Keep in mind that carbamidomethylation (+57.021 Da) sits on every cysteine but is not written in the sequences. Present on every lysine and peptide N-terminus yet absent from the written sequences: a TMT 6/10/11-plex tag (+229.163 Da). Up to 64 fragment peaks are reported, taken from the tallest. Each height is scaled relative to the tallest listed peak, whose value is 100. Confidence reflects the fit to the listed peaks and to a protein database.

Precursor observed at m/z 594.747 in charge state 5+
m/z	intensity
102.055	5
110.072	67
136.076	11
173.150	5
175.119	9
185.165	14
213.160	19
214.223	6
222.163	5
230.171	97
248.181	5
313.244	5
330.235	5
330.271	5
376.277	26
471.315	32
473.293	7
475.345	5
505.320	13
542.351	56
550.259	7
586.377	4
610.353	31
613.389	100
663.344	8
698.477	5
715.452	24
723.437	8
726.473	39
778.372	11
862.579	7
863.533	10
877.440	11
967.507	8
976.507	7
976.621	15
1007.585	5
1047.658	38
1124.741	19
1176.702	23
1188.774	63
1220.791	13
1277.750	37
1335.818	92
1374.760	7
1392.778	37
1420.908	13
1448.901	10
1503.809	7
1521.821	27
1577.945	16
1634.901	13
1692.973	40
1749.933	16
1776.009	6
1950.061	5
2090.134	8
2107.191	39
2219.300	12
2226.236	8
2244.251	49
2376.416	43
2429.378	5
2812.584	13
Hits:
1. QIAAIHKDLEDTEANKEK (good)
Modifications: only the fixed ones | Chemical formula: C119[13C]16H225N29[15N]4O40 | Intensity explained: 75% | Species: Homo sapiens | Precursor neutral mass: 2968.699 Da
Assignments: 102.06 is imm(E), 110.07 is imm(H), 230.17 is intact tag, 330.24 is a1, 376.28 is y1, 471.32 is b2, 473.29 is internal-KD, 505.32 is y2, 542.35 is b3, 586.38 is internal-KDL, 610.35 is internal-HKD, 613.39 is b4, 698.48 is a5, 723.44 is internal-IHKD, 726.47 is b5, 862.58 is y3, 863.53 is b6, 976.62 is y4, 1047.66 is y5, 1176.70 is y6, 1220.79 is b7, 1277.75 is y7, 1335.82 is b8, 1374.76 is y8-18, 1392.78 is y8, 1420.91 is a9, 1448.90 is b9, 1503.81 is y9-18, 1521.82 is y9, 1577.95 is b10, 1634.90 is y10, 1692.97 is b11, 1749.93 is y11, 1776.01 is b12-18, 2090.13 is b15-18, 2107.19 is y12, 2226.24 is y13-18, 2244.25 is y13

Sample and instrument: Sample organism: Homo sapiens. Sample conditions: strain: iPSC line with NKX2-1 GFP and SFTPC tdTomato reporters; material: iPSC-derived alveolar epithelial type 2 cells; genotype: doxycycline-inducible KRAS G12D in AAVS1; extract: whole proteome; tmt mix: doxycycline vs vehicle. Enzyme: trypsin. Mass spectrometer: Q Exactive HF-X. Note that fragments of known charge are reported as if singly charged.